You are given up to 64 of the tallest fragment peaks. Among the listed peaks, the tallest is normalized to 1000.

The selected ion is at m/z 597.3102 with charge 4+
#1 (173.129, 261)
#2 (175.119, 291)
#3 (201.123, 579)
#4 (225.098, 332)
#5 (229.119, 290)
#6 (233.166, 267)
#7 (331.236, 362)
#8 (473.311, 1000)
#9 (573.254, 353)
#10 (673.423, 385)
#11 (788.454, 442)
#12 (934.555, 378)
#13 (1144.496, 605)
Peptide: SHLHFFEMDLLDIDSIAAAIK
P(correct): 90%
Bond coverage: 6 of 20; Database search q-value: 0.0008
Peak identities: 331.236 y3 +AIK, 473.311 y5 +AA, 673.423 y7 +SI, 788.454 y8 +D, 225.098 b2 +SH, 1144.496 b9, 229.119 b4-H2O^2, 173.129 internal SI-CO, 201.123 internal SI

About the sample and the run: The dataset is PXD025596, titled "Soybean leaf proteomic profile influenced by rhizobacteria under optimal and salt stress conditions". Taxonomy: Glycine max. The sample: material: leaf; setting: growth chamber, vermiculite; time: 28 days after planting. Digestion enzyme: trypsin. Spectrometer: Q Exactive HF.